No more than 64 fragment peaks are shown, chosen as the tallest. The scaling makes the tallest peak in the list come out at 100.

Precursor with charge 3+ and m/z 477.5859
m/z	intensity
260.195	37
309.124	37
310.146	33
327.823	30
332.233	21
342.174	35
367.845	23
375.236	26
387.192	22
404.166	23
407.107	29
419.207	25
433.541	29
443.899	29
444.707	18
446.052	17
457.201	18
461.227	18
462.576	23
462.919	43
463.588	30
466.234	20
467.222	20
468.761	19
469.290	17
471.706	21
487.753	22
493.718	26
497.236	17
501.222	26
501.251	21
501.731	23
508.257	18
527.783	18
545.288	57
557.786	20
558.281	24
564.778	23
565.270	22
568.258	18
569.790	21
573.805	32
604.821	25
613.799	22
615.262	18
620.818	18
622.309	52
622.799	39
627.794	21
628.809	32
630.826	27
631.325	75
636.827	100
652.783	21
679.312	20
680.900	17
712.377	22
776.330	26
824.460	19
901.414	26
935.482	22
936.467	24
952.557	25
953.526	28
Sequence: [+57.0215]-LNGHQLENHALK [0.30] or other [0.70]
Observed mass: 1429.736 Da
Ions assigned: 545.288 is y9++ | 622.309 is y11-NH3++ | 260.195 is y2 | 342.174 is b3 | 573.805 is y10++ | 630.826 is y11++ | 935.482 is y8-NH3 | 824.460 is y7 | 461.227 is b4-H2O

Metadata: The analysed material came from Homo sapiens. The sample: strain: FreeStyle 293-F; material: cells; treatment: vehicle (DMSO); time: 10 min. Peptides were produced with trypsin as the protease.